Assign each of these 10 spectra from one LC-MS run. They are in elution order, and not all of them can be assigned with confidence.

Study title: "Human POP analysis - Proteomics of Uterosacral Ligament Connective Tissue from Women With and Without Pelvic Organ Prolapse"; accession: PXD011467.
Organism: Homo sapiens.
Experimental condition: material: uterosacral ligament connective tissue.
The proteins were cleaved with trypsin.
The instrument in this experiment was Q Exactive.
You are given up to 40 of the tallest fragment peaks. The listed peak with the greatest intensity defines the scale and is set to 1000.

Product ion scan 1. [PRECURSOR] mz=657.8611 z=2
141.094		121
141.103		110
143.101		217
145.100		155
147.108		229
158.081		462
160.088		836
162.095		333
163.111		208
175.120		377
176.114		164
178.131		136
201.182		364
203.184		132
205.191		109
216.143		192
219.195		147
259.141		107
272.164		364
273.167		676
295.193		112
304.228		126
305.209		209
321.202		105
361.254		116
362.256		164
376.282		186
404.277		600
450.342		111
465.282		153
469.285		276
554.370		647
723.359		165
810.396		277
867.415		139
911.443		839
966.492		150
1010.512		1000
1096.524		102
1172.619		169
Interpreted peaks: 175.120 -> y1, 723.359 -> y7, 810.396 -> y8, 911.443 -> y9, 404.277 -> b1, 259.141 -> y2-17, 376.282 -> a1
First choice: [+304.2054]-VTSGSTTTTR
ID confidence: 90%
Mods: an iTRAQ 8-plex tag on the N-terminus; Error: -1.3 ppm; Bonds covered: 4 of 9; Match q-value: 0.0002; Source protein: Fibrinogen alpha chain (FGA, P02671); Residues: 449-458; Taxon: Homo sapiens; Observed mass: 1313.708 Da

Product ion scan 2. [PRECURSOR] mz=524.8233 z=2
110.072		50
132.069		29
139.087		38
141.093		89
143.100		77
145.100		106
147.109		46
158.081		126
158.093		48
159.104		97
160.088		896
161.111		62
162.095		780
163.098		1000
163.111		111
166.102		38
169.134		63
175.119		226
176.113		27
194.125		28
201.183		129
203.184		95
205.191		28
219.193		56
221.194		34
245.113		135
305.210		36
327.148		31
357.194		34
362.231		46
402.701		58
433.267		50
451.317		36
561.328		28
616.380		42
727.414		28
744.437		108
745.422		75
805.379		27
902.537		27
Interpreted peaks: 175.119 -> y1, 616.380 -> y6, 433.267 -> b1, 561.328 -> b3, 158.093 -> y1-17
First choice: [+304.2054]-QAGITVR
ID confidence: 90%
Mods: an iTRAQ 8-plex tag on the N-terminus; Error: -2.2 ppm; Bonds covered: 3 of 6; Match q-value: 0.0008; Source protein: Plasma membrane calcium-transporting ATPase 4 (ATP2B4, P23634); Residues: 687-693; Taxon: Homo sapiens; Observed mass: 1047.632 Da

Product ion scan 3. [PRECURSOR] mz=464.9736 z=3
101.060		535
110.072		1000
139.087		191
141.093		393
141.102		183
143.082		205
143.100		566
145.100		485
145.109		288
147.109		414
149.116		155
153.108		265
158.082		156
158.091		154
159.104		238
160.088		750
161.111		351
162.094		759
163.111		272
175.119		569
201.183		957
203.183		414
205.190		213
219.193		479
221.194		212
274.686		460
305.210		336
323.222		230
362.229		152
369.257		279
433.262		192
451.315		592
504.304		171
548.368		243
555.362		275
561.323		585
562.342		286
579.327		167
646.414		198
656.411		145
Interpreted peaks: 175.119 -> y1, 555.362 -> y5, 656.411 -> y6, 369.257 -> b1^2+, 158.091 -> y1-17
First choice: [+304.2054]-K[+304.2054]TPIAVR
ID confidence: 90%
Mods: an iTRAQ 8-plex tag on the N-terminus and an iTRAQ 8-plex tag on K1; Error: -6.0 ppm; Bonds covered: 3 of 6; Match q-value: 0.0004; Source protein: Catalase (CAT, P04040); Residues: 106-112; Taxon: Homo sapiens; Observed mass: 1391.899 Da

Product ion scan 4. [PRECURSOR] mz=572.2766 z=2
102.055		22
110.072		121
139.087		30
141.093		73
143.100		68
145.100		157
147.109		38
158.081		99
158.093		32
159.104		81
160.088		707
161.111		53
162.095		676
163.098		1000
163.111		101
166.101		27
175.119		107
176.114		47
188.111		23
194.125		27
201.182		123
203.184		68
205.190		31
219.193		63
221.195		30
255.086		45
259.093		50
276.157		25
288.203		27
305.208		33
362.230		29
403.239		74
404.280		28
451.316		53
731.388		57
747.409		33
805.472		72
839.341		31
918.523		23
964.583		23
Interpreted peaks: 175.119 -> y1, 158.093 -> y1-17, 102.055 -> imm E
First choice: [+304.2054]-MEEMGSR
ID confidence: 60%
Observed mass: 1142.539 Da

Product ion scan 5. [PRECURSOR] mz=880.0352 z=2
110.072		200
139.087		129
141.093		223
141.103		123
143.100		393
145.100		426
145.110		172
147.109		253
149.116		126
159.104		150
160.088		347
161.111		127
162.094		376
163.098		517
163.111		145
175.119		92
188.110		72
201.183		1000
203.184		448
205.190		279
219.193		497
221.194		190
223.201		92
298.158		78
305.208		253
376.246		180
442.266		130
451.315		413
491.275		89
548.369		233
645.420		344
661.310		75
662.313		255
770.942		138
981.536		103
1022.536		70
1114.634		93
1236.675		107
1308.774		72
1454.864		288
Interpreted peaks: 451.315 -> y1, 376.246 -> b1, 1308.774 -> b6
First choice: [+304.2054]-AK[+304.2054]EELEK[+304.2054]
ID confidence: 90%
Mods: an iTRAQ 8-plex tag on the N-terminus, an iTRAQ 8-plex tag on K2 and an iTRAQ 8-plex tag on K7; Error: -5.5 ppm; Bonds covered: 2 of 6; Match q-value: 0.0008; Source protein: MICOS complex subunit MIC60 (IMMT, Q16891); Residues: 298-304; Taxon: Homo sapiens; Observed mass: 1758.056 Da

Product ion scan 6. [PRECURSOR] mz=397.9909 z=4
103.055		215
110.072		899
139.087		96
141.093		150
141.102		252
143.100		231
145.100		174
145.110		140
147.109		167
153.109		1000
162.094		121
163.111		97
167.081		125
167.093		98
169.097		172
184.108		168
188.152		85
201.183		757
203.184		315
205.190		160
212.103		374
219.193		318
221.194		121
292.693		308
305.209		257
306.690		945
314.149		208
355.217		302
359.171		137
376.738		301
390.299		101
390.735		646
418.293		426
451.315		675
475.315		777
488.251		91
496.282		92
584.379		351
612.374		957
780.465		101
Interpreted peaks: 451.315 -> y1, 418.293 -> b1, 475.315 -> b2, 612.374 -> b3, 306.690 -> b3^2+, 355.217 -> b4^2+, 780.465 -> b5, 390.735 -> b5^2+, 496.282 -> b7^2+, 390.299 -> a1, 584.379 -> a3, 141.102 -> internal-PA-28, 169.097 -> internal-PA, 184.108 -> internal-PN-28, 212.103 -> internal-PN, 359.171 -> internal-PNF, 110.072 -> imm H, 305.209 -> whole tag
First choice: [+304.2054]-IGHPAPNFK[+304.2054]
ID confidence: 99%
Mods: an iTRAQ 8-plex tag on the N-terminus and an iTRAQ 8-plex tag on K9; Error: -0.1 ppm; Bonds covered: 7 of 8; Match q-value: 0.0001; Source protein: Peroxiredoxin-1 (PRDX1, Q06830); Residues: 8-16; Taxon: Homo sapiens; Observed mass: 1587.934 Da

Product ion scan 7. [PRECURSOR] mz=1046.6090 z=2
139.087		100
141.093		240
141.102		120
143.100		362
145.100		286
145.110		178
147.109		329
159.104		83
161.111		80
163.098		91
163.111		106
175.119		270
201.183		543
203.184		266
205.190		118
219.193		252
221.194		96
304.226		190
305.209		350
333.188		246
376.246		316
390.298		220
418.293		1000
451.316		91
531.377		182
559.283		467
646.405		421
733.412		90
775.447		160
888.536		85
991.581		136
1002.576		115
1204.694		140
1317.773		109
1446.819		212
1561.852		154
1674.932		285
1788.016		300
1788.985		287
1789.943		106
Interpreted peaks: 175.119 -> y1, 333.188 -> y3, 559.283 -> y5, 991.581 -> y6, 1204.694 -> y8, 1317.773 -> y9, 1446.819 -> y10, 1561.852 -> y11, 1674.932 -> y12, 418.293 -> b1, 531.377 -> b2, 646.405 -> b3, 775.447 -> b4, 888.536 -> b5, 1002.576 -> b6, 390.298 -> a1
First choice: [+304.2054]-IIDELNVK[+304.2054]PEGTR
ID confidence: 99%
Mods: an iTRAQ 8-plex tag on the N-terminus and an iTRAQ 8-plex tag on K8; Error: -5.5 ppm; Bonds covered: 10 of 12; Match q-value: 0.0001; Source protein: Collagen alpha-3(VI) chain (COL6A3, P12111); Residues: 862-874; Taxon: Homo sapiens; Observed mass: 2091.203 Da

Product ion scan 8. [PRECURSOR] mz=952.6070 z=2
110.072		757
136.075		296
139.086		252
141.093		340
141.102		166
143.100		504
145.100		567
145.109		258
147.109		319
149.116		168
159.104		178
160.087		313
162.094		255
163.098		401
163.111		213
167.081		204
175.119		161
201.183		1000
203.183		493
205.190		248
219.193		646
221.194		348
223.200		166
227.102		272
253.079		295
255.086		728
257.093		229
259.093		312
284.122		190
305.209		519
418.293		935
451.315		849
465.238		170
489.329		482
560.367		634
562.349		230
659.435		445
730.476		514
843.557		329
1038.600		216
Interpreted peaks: 451.315 -> y1, 418.293 -> b1, 489.329 -> b2, 560.367 -> b3, 659.435 -> b4, 730.476 -> b5, 843.557 -> b6, 562.349 -> y2-17, 305.209 -> whole tag
First choice: [+304.2054]-LAAVALINAAIQK[+304.2054]
ID confidence: 99%
Mods: an iTRAQ 8-plex tag on the N-terminus and an iTRAQ 8-plex tag on K13; Error: -4.5 ppm; Bonds covered: 7 of 12; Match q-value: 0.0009; Source protein: Ras GTPase-activating-like protein IQGAP1 (IQGAP1, P46940); Residues: 389-401; Taxon: Homo sapiens; Observed mass: 1903.199 Da

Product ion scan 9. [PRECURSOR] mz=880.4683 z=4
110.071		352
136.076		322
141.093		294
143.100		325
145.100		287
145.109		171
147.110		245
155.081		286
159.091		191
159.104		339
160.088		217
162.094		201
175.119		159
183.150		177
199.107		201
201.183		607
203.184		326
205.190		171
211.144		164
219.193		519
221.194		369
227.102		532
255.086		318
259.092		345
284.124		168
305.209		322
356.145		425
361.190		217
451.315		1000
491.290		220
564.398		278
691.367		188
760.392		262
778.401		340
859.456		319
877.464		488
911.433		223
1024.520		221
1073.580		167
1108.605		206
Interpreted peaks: 451.315 -> y1, 1073.580 -> y6, 1108.605 -> y17^2+, 491.290 -> b1, 691.367 -> b3, 778.401 -> b4, 877.464 -> b5, 760.392 -> b4-18, 859.456 -> b5-18, 356.145 -> internal-PEE, 110.071 -> imm H, 159.091 -> imm W, 305.209 -> whole tag
First choice: [+304.2054]-WAESVPEEAPGFSNTSLIILHQLEDK[+304.2054]
ID confidence: 90%
Mods: an iTRAQ 8-plex tag on the N-terminus and an iTRAQ 8-plex tag on K26; Error: -3.2 ppm; Bonds covered: 7 of 25; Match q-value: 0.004; Source protein: Nuclear pore complex protein Nup133 (NUP133, Q8WUM0); Residues: 579-604; Taxon: Homo sapiens; Observed mass: 3517.844 Da

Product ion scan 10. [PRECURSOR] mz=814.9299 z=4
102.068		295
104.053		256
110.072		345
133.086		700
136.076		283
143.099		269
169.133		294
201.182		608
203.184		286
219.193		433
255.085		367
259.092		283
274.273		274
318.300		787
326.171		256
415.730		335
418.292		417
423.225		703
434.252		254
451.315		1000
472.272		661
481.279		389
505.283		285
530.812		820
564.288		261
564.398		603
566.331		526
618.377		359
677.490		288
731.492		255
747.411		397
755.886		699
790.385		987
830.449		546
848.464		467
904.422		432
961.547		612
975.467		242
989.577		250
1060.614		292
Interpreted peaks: 564.288 -> y4, 790.385 -> y6, 904.422 -> y7, 975.467 -> y8, 755.886 -> y13^2+, 434.252 -> b1, 505.283 -> b2, 618.377 -> b3, 747.411 -> b4, 848.464 -> b5, 961.547 -> b6, 1060.614 -> b7, 830.449 -> b5-18, 326.171 -> internal-PVE, 423.225 -> internal-PPVE, 104.053 -> imm M
First choice: [+304.2054]-EAIETIVAAMSNLVPPVELANPENQFR
ID confidence: 90%
Mods: an iTRAQ 8-plex tag on the N-terminus; Error: -6.5 ppm; Bonds covered: 12 of 26; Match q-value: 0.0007; Source protein: Guanine nucleotide-binding protein G(s) subunit alpha isoforms short (GNAS, P63092); Residues: 101-127; Taxon: Homo sapiens; Observed mass: 3255.690 Da